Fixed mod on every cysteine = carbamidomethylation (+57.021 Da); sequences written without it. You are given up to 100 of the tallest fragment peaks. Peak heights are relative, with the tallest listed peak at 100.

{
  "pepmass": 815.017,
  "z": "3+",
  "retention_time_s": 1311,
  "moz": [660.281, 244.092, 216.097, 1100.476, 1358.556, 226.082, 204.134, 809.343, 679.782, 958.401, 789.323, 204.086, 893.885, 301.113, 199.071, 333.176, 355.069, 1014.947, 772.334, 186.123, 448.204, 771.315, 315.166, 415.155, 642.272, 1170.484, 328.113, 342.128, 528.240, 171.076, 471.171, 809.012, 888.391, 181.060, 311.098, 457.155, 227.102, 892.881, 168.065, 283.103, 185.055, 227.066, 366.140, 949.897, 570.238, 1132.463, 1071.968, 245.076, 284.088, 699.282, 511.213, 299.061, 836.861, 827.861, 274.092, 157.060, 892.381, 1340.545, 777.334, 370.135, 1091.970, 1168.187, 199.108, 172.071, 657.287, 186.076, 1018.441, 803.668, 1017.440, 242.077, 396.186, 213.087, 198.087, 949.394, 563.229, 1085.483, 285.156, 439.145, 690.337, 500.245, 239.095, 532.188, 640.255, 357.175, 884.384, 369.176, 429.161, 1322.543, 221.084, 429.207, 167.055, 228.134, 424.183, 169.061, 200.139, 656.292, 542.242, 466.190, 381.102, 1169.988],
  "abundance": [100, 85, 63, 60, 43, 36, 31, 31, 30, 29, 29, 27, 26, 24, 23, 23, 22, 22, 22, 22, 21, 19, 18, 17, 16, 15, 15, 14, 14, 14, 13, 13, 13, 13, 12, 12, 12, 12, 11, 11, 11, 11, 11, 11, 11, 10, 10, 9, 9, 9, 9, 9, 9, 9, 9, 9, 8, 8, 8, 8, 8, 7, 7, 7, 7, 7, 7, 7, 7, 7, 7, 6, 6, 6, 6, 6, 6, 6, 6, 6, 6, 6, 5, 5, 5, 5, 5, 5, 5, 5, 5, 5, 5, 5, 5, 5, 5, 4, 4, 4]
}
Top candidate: NEGNLENEGKPEDEVEPDDEGK
Probability correct: 99%
Chemical formula: C98H151N27O46; Intensity explained: 76%
Annotation: 172.071 = int(GN), 186.123 = y2-18, 199.108 = int(PE-28), 200.139 = int(NL-28), 204.134 = y2, 213.087 = int(PD), 216.097 = a2, 226.082 = b2-18, 227.066 = b2-17, 227.102 = int(PE), 228.134 = int(NL), 244.092 = b2, 245.076 = int(ED), 283.103 = b3-18, 284.088 = b3-17, 285.156 = int(GNL), 301.113 = b3, 315.166 = y3-18, 328.113 = int(PDD), 333.176 = y3, 342.128 = int(PED), 357.175 = int(NLE), 415.155 = b4, 429.207 = int(NEGK), 448.204 = y4, 457.155 = int(EPDD), 471.171 = int(PEDE), 500.245 = a5, 511.213 = b5-17, 528.240 = b5, 563.229 = y5, 570.238 = int(PEDEV), 640.255 = b6-17, 642.272 = y6-18, 656.292 = b12^2+, 657.287 = b6, 660.281 = y6, 679.782 = y12^2+, 699.282 = int(PEDEVE), 772.334 = y14^2+, 789.323 = y7, 809.012 = precursor-18^3+, 809.343 = precursor-17^3+, 827.861 = b15^2+, 836.861 = y15^2+, 888.391 = y8, 892.381 = b16^2+, 892.881 = b16^2+ isotope, 893.885 = y16^2+, 949.394 = y17-18^2+, 949.897 = y17-17^2+, 958.401 = y17^2+, 1014.947 = y18^2+, 1017.440 = y9, 1018.441 = y9 isotope, 1071.968 = y19^2+, 1085.483 = b10, 1091.970 = y20-17^2+, 1100.476 = y20^2+, 1132.463 = y10, 1340.545 = y12-18, 1358.556 = y12

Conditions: The peptides result from digestion with trypsin. Acquired with HCD fragmentation.